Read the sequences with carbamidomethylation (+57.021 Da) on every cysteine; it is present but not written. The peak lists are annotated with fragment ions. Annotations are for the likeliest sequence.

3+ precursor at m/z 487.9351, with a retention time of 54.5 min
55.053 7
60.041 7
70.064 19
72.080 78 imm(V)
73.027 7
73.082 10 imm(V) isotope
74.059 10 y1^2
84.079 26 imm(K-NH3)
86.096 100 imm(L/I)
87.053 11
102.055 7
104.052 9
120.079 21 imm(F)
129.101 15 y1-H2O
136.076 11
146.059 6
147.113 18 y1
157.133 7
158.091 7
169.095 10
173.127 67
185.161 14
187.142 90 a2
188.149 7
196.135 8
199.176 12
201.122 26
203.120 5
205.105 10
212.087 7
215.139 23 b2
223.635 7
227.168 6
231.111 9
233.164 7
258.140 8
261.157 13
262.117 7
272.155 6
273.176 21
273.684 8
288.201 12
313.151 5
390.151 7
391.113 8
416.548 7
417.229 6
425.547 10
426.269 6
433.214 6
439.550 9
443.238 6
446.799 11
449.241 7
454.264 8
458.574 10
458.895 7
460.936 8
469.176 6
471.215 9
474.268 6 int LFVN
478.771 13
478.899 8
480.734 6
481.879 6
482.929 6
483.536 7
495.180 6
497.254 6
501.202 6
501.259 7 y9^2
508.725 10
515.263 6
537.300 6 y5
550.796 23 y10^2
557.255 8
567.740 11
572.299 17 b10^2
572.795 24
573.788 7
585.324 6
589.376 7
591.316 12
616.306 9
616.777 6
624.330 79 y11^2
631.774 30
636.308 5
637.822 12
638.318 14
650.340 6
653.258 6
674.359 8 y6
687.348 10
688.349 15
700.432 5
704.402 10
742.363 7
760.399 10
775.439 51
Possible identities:
#1 TLFVNNVHFAATK, probability 0.99
Calculated monoisotopic mass: 1460.7776 Da
Precursor error: +4.0 ppm
Matched intensity: 39%
Neutral mass: 1460.783 Da

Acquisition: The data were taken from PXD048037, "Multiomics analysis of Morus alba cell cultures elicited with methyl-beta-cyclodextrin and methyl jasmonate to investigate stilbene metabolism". Organism: Morus alba. Sample conditions: material: suspension culture cells; extract: total protein, phenol extraction, tryptic digest; time: 24 h. The protease here was trypsin. Spectra were acquired by CID fragmentation; the instrument was 6550 iFunnel Q-TOF LC/MS.